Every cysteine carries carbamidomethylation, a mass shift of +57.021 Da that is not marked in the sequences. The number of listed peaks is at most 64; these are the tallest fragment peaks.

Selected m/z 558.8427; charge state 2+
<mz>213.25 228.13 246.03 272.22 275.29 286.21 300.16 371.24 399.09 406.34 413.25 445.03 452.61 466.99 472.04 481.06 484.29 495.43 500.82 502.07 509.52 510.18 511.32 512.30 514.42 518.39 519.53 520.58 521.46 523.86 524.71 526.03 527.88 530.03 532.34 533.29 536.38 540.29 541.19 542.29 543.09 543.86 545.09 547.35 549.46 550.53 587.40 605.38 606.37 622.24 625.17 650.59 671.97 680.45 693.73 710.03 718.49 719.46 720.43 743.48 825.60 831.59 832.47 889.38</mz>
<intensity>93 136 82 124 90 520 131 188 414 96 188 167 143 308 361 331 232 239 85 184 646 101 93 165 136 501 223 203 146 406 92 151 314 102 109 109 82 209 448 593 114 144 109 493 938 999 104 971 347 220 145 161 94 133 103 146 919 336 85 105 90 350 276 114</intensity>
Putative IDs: {"VGEIISGSVKK": 0.99}
Modifications: none
Elemental formula: C49H89N13O16
Precursor error: +14.2 ppm
Explained intensity: 35%
Bonds covered: 8 of 10
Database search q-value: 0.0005
Order not shown by the fragments: G7-S8
Labelled peaks: 605.38: y6, 718.49: y7, 509.52: y10(2+), 286.21: b3, 518.39: y5, 831.59: y8, 606.37: y6+i, 719.46: y7+i, 481.06: y9(2+), 519.53: y5+i, 371.24: a4, 512.30: b5, 743.48: b8, 587.40: y6-18, 275.29: y2

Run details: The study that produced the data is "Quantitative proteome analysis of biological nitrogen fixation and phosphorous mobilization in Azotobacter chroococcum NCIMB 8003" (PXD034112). Proteins were proteolysed with trypsin. Fragmentation by CID; spectra measured on Orbitrap Fusion. Fragment masses are of low resolution, good to about 0.5 m/z.